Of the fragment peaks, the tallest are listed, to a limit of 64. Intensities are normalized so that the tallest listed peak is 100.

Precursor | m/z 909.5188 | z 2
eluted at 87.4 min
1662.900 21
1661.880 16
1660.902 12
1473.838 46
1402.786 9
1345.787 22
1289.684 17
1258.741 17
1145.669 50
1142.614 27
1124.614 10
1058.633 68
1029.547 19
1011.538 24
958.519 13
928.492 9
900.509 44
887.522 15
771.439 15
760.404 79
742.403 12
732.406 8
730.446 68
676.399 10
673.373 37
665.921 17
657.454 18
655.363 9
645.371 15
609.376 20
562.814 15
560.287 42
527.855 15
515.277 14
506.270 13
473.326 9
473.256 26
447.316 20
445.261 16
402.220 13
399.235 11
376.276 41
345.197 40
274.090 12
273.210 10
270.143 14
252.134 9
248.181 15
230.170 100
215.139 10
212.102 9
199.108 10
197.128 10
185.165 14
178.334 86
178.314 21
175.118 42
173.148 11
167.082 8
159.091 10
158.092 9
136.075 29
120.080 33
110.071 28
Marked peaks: 175.12 y1 +R; 1058.63 y9; 1145.67 y10 +S; 1258.74 y11 +L; 1345.79 y12 +S; 1473.84 y14 +GA; 345.20 b1 +[TMT6plex]-D; 402.22 b2 +G; 473.26 b3 +A; 560.29 b4 +S; 673.37 b5 +L; 760.40 b6 +S; 928.49 b8 +PA; 1029.55 b9 +T; 1142.61 b10 +L; 1289.68 b11 +F; 1402.79 b12 +I; 158.09 y1-NH3; 399.24 y3-NH3; 655.36 b5-H2O; 742.40 b6-H2O; 1011.54 b9-H2O; 1124.61 b10-H2O; 445.26 a3; 732.41 a6; 900.51 parent-H2O^2; 197.13 internal TL-H2O; 215.14 internal TL; 252.13 internal PAT-H2O; 270.14 internal PAT; 120.08 imm F; 230.17 tag ion
Suggested sequence: [TMT6plex]-DGASLSPATLFIQIR - 0.99
Modified residues: a TMT 6/10/11-plex tag on the N-terminus; Formula: C79[13C]4H137N20[15N]O24; Precursor mass error: -1.1 ppm; Share of listed intensity explained: 58%; Backbone bonds with an ion: 12 of 14; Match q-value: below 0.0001; Neutral mass: 1817.023 Da; Residues whose order the peaks leave open: P7-A8, Q13-I14

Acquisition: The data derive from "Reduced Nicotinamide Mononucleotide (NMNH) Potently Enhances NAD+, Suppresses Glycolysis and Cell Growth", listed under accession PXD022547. Source species: Homo sapiens. Sample details: material: cultured cells. The protease used was trypsin. Spectra were recorded on Orbitrap Fusion Lumos using HCD fragmentation.